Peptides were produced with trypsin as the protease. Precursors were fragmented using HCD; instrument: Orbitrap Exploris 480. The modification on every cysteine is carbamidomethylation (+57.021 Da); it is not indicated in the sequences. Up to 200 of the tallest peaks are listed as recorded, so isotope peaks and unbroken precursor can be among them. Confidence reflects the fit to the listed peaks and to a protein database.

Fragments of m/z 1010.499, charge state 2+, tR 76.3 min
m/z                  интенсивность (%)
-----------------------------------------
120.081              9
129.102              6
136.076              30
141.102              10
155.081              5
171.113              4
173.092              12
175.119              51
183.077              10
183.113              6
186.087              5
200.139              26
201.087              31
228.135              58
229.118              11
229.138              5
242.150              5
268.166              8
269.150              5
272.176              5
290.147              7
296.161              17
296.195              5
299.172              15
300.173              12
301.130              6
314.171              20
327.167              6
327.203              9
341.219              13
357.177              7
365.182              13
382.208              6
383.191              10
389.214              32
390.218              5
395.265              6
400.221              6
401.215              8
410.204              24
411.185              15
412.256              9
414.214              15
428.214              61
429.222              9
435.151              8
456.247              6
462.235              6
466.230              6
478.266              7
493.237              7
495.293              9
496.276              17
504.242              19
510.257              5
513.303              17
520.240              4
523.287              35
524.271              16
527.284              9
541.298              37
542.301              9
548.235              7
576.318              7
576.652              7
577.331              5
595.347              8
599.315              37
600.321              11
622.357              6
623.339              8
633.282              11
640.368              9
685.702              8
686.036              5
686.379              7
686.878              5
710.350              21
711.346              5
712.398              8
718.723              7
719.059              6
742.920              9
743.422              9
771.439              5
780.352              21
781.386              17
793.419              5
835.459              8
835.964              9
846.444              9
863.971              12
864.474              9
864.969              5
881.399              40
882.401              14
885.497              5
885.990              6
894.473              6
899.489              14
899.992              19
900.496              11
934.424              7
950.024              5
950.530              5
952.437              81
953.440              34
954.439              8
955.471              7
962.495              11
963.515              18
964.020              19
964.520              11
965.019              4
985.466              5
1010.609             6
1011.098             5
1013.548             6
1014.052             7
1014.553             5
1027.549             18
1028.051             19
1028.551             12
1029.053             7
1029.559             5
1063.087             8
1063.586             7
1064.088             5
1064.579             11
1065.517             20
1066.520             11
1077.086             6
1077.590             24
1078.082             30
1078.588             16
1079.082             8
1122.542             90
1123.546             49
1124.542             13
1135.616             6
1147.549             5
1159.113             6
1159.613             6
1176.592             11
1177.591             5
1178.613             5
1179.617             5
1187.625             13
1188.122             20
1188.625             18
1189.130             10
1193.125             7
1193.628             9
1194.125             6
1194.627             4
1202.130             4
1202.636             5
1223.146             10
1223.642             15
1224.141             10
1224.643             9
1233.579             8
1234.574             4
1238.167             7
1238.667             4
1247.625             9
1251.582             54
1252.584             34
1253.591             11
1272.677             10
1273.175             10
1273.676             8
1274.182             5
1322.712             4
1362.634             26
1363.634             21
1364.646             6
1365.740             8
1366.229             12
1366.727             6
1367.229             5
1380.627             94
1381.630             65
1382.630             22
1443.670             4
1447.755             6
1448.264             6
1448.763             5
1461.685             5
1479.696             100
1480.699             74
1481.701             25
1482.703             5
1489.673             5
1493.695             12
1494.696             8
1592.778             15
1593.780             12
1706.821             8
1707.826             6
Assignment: EALNIVEEGIATFEDVDR [99%]
Chemical formula: C87H138N22O33 | Cleavages seen: 16 of 17 | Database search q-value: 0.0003 | Precursor neutral mass: 2018.983 Da | Order taken from the database: E1-A2
Explained peaks: 175.119 -> y1 | 290.147 -> y2 | 389.214 -> y3 | 504.242 -> y4 | 633.282 -> y5 | 780.352 -> y6 | 881.399 -> y7 | 952.437 -> y8 | 1065.517 -> y9 | 1122.542 -> y10 | 1251.582 -> y11 | 1380.627 -> y12 | 1479.696 -> y13 | 1592.778 -> y14 | 1706.821 -> y15 | 201.087 -> b2 | 314.171 -> b3 | 428.214 -> b4 | 541.298 -> b5 | 640.368 -> b6 | 955.471 -> b9 | 934.424 -> y8-18 | 1233.579 -> y11-18 | 1461.685 -> y13-18 | 183.077 -> b2-18 | 296.161 -> b3-18 | 410.204 -> b4-18 | 411.185 -> b4-17 | 523.287 -> b5-18 | 524.271 -> b5-17 | 622.357 -> b6-18 | 623.339 -> b6-17 | 173.092 -> a2 | 400.221 -> a4 | 513.303 -> a5 | 171.113 -> internal GI | 200.139 -> internal LN-28 | 228.135 -> internal LN | 229.118 -> internal VE | 242.150 -> internal GIA | 299.172 -> internal ALN | 327.203 -> internal NIV | 341.219 -> internal LNI | 412.256 -> internal ALNI | 456.247 -> internal NIVE | 120.081 -> F immonium | 229.138 -> internal LN isotope | 390.218 -> y3 isotope | 542.301 -> b5 isotope | 882.401 -> y7 isotope | 953.440 -> y8 isotope | 954.439 -> y8 2nd isotope | 1066.520 -> y9 isotope | 1123.546 -> y10 isotope | 1124.542 -> y10 2nd isotope | 1234.574 -> y11-18 isotope | 1252.584 -> y11 isotope | 1253.591 -> y11 2nd isotope | 1381.630 -> y12 isotope | 1382.630 -> y12 2nd isotope | 1480.699 -> y13 isotope | 1481.701 -> y13 2nd isotope | 1482.703 -> y13 3rd isotope | 1593.780 -> y14 isotope | 1707.826 -> y15 isotope
Likely also present: IWNLMDAVDSYIPTPER/2 at m/z 1010.50, with 300.173 -> b2 | 401.215 -> y3 | 414.214 -> b3 | 599.315 -> y5 | 712.398 -> y6 | 962.495 -> y8 | 1176.592 -> y10 | 1247.625 -> y11 | 1493.695 -> y13